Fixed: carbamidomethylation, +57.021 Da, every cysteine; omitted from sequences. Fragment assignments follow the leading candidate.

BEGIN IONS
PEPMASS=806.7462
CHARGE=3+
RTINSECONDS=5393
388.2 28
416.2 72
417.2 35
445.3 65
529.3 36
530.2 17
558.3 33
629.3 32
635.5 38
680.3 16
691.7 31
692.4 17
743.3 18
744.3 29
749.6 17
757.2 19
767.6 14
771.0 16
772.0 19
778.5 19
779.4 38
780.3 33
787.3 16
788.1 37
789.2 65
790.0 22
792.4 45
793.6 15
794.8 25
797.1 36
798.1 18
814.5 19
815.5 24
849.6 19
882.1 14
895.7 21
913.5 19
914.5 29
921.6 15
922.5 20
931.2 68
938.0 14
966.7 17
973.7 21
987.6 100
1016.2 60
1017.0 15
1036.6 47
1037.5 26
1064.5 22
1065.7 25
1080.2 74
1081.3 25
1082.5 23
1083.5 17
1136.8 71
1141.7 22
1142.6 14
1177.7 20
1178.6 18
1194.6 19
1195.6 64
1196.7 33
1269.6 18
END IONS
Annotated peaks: 388.2 -> y3 +QLK, 445.3 -> y4 +G, 558.3 -> y5 +I, 629.3 -> y6 +A, 792.4 -> y7 +Y, 1036.6 -> y9 +DE, 921.6 -> y16++, 1269.6 -> b11, 635.5 -> b11++, 691.7 -> b12++ +I, 749.6 -> b13++ +D, 895.7 -> b15++ +EY, 931.2 -> b16++ +A, 987.6 -> b17++ +I, 1016.2 -> b18++ +G, 1080.2 -> b19++ +Q, 1136.8 -> b20++ +L, 1037.5 -> y9 13C
Best hit: KGYEVIYMVDAIDEYAIGQLK [favoured, 65%]; or KGYEVLYMVDAIDEYAIGQLK [outside chance, 30%]
The sequence fits with Ile and with Leu.
Observed mass: 2417.217 Da

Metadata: Cleaved with trypsin. MS2 fragmentation method: CID. Fragments were measured at unit resolution, so match them within 0.5 m/z.